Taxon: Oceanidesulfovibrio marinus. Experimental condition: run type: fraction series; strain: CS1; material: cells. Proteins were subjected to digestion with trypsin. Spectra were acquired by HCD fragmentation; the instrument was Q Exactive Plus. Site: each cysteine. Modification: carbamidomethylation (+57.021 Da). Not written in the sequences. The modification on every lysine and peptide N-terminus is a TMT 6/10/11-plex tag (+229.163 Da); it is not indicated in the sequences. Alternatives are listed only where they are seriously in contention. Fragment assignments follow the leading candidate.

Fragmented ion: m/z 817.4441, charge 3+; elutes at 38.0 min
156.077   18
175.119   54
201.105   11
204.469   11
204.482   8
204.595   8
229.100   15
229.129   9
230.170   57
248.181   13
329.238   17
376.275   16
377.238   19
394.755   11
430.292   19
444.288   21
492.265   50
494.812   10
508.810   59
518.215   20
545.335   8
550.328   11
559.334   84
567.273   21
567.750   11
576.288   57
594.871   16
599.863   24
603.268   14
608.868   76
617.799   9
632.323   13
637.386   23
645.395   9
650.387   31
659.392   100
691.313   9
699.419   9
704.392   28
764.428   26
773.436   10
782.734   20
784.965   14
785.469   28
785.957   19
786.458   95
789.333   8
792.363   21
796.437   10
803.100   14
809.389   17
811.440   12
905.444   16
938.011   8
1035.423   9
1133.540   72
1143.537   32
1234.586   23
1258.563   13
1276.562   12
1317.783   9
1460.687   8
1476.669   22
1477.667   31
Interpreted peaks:
* 175.119 = y1 +R
* 576.288 = y5
* 691.313 = y6 +D
* 792.363 = y7 +T
* 905.444 = y8 +L
* 1133.540 = y10 +PM
* 567.273 = y10^2
* 1234.586 = y11 +T
* 617.799 = y11^2
* 394.755 = b3^2 +KNS
* 444.288 = b4^2 +V
* 508.810 = b5^2 +E
* 559.334 = b6^2 +T
* 608.868 = b7^2 +V
* 1317.783 = b8 +T
* 659.392 = b8^2
* 773.436 = b10^2 +PM
* 938.011 = b13^2 +LTD
* 550.328 = b6-H2O^2
* 599.863 = b7-H2O^2
* 650.387 = b8-H2O^2
* 764.428 = b10-H2O^2
* 811.440 = p-H2O^3
* 201.105 = int. PM-CO
* 229.100 = int. PM
* 230.170 = intact tag
Peptide: KNSVETVTPMLTDGGTWR (99%)
Mods: only the fixed ones
Formula: C101[13C]8H178N26[15N]2O33S
Theoretical neutral mass: 2449.3041 Da
Precursor error: +2.6 ppm
Share of listed intensity explained: 55%
Protein's organism: Oceanidesulfovibrio marinus
Neutral mass: 2449.310 Da
Order not fixed by the main ion series: K1-S3, P9-M10, G14-W17